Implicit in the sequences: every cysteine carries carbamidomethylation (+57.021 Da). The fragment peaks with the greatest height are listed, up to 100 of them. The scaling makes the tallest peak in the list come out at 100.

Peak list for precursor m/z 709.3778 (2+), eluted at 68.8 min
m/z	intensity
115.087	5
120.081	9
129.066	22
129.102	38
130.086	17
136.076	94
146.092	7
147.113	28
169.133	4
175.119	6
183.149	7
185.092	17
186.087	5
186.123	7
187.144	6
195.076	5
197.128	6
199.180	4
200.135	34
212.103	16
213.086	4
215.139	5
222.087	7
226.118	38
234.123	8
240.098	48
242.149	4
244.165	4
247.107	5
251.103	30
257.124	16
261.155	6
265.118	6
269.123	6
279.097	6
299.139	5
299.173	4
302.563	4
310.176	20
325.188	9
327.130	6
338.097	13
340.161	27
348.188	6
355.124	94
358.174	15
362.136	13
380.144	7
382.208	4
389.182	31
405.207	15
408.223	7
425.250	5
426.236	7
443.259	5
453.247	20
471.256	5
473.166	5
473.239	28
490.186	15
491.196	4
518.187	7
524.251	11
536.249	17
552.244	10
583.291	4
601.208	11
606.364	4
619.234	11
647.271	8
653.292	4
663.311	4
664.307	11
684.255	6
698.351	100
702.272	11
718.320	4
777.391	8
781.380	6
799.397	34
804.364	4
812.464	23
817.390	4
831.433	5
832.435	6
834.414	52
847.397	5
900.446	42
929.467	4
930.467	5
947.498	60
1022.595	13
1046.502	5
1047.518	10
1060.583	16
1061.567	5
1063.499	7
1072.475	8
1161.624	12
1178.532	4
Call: AGQTIIGLQMGSNK (99%)
Chemical formula: C59H104N18O20S | Calculated monoisotopic mass: 1416.7395 Da | Explained intensity: 31% | Protein's organism: Tenebrio molitor | Observed mass: 1416.741 Da
Matched peaks:
| m/z | ion |
|---|---|
| 147.113 | y1+ |
| 261.155 | y2+ |
| 348.188 | y3+ |
| 405.207 | y4+ |
| 536.249 | y5+ |
| 664.307 | y6+ |
| 777.391 | y7+ |
| 834.414 | y8+ |
| 947.498 | y9+ |
| 1060.583 | y10+ |
| 1161.624 | y11+ |
| 129.066 | b2+ |
| 257.124 | b3+ |
| 358.174 | b4+ |
| 471.256 | b5+ |
| 129.102 | y1-H2O+ |
| 130.086 | y1-NH3+ |
| 817.390 | y8-NH3+ |
| 930.467 | y9-NH3+ |
| 240.098 | b3-NH3+ |
| 340.161 | b4-H2O+ |
| 453.247 | b5-H2O+ |
| 443.259 | a5+ |
| 299.173 | int GLQ |

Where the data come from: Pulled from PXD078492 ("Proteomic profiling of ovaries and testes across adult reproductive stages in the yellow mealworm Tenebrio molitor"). The sample material stems from Tenebrio molitor. Sample details: material: ovary; time: 1 days post-eclosion. Protease: trypsin. Instrument and fragmentation method: Q Exactive HF, HCD.